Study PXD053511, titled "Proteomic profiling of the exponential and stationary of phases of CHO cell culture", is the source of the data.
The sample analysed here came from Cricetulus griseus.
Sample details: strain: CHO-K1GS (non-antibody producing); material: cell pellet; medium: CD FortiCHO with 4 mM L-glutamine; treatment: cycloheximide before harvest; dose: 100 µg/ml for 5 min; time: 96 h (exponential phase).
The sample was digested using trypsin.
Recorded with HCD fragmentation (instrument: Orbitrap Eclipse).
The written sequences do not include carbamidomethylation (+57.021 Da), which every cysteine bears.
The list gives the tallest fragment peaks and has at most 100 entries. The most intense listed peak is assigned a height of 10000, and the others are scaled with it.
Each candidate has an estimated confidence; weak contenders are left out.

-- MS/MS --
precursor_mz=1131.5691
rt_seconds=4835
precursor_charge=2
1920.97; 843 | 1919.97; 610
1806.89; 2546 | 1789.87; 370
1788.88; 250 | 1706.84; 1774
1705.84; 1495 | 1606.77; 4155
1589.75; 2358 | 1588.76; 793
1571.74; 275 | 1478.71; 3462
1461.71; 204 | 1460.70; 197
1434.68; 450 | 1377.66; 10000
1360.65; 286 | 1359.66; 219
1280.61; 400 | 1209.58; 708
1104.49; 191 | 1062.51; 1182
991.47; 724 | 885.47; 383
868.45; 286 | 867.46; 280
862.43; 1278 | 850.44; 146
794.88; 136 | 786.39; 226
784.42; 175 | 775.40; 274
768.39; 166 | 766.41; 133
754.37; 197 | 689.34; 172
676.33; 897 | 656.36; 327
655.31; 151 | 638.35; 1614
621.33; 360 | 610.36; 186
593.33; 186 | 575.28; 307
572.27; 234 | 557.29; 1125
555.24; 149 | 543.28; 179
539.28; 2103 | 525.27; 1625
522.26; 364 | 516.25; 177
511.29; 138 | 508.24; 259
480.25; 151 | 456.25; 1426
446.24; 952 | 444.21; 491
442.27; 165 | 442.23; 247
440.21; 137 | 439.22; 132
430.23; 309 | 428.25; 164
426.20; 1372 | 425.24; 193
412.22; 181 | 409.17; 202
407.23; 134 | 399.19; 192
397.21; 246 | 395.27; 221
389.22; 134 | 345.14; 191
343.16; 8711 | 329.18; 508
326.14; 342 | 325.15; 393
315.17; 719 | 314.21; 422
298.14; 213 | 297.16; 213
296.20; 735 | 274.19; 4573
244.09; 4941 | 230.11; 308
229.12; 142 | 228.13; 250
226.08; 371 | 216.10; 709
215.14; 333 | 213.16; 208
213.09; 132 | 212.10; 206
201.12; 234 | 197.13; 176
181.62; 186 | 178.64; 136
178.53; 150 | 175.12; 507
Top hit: NEVITVQTPAFAESVTEGDVR
Assignment confidence: confident
Mods: none
Matched intensity: 87%
Bonds covered: 19 of 20
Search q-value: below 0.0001
Measured neutral mass: 2261.124 Da
What each peak is: 1377.66 y13; 343.16 b3; 244.09 b2; 274.19 y2; 1606.77 y15; 1478.71 y14; 1806.89 y17; 1589.75 y15-NH3; 539.28 b5-H2O; 1706.84 y16 M+1; 638.35 b6-H2O; 1705.84 y16; 456.25 b4; 862.43 y8; 1062.51 y10; 557.29 b5; 446.24 y4; 676.33 y6; 1920.97 y18 M+1; 1588.76 y15-H2O; 296.20 int VIT-H2O; 991.47 y9; 315.17 a3; 216.10 a2; 1209.58 y11; 1919.97 y18; 329.18 int TVQ; 175.12 y1; 314.21 int VIT; 1280.61 y12; 325.15 b3-H2O; 885.47 b8; 226.08 b2-H2O; 1789.87 y17-NH3; 326.14 b3-NH3; 215.14 int IT; 656.36 b6; 430.23 int TVQT; 230.11 int QT; 575.28 y5; 1360.65 y13-NH3; 868.45 b8-NH3; 867.46 b8-H2O; 775.40 y7; 228.13 int VQ; 1788.88 y17-H2O; 201.12 int TV; 1359.66 y13-H2O; 213.16 int VI; 212.10 int QT-H2O; 1461.71 y14-H2O M+1; 1460.70 y14-H2O; 516.25 int PAFAE; 197.13 int IT-H2O; 784.42 b7; 689.34 y13++; 442.27 int ITVQ; 428.25 a4; 229.12 int EV; 794.88 y15-H2O++; 389.22 y3; 766.41 b7-H2O; 439.22 b4-NH3